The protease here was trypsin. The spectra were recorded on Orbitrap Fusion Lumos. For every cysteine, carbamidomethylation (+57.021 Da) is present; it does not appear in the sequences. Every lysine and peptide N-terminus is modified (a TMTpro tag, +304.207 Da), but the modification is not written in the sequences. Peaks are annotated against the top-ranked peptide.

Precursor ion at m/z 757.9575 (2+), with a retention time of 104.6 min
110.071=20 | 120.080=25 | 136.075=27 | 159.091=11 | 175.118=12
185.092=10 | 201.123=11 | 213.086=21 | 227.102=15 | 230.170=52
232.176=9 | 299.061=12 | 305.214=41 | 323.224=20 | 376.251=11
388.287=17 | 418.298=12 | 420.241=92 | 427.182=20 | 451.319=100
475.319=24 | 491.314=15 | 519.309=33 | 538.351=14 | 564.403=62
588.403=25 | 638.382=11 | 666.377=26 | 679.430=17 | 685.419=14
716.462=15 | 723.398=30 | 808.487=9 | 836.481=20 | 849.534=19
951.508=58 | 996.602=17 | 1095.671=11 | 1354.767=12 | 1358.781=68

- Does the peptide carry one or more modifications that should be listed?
  No, nothing to report.

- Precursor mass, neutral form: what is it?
  1513.900 Da, obtained as 2 × (m/z − 1.00728).

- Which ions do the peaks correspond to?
  451.319 -> y1; 564.403 -> y2; 679.430 -> y3; 849.534 -> y5; 996.602 -> y6; 1095.671 -> y7; 420.241 -> b1; 519.309 -> b2; 666.377 -> b3; 723.398 -> b4; 836.481 -> b5; 951.508 -> b6; 491.314 -> a2; 638.382 -> a3; 808.487 -> a5; 120.080 -> Imm-F; 305.214 -> cleaved tag

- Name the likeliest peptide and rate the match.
  DVFGLDLK (99%)